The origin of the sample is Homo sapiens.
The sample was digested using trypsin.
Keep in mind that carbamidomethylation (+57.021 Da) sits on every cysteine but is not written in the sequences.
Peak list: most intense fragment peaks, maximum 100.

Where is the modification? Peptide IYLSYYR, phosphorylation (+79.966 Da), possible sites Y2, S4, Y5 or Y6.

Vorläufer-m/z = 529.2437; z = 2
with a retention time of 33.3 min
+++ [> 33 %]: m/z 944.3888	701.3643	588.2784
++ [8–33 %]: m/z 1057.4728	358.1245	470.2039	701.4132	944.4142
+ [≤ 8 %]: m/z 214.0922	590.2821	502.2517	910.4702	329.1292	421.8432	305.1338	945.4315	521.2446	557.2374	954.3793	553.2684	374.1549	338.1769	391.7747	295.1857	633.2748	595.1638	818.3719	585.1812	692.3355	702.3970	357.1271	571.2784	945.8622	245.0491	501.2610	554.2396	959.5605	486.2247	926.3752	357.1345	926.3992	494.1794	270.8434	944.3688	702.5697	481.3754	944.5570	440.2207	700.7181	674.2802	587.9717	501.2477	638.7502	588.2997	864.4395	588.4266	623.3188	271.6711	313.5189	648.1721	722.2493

Answer: Y2 (IY(ph)LSYYR). Agreement with b_3 at 470.2039, y_4 at 588.2784 and y_5 at 701.3643 is found for Y2 but not for S4. For b_3 at 470.2039, y_4 at 588.2784 and y_5 at 701.3643, Y2 gives a match and placement on Y5 gives none. When tested against b_3 at 470.2039, y_4 at 588.2784 and y_5 at 701.3643, the placement at Y2 holds and the placement at Y6 does not.

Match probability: 0.98
Peak identities:
329.1292,a_2
338.1769,y_2
357.1271,b_2
470.2039,b_3
501.2477,y_3
557.2374,b_4
588.2784,y_4
701.3643,y_5
926.3752,y_6-H2O
944.3888,y_6
1057.4728,p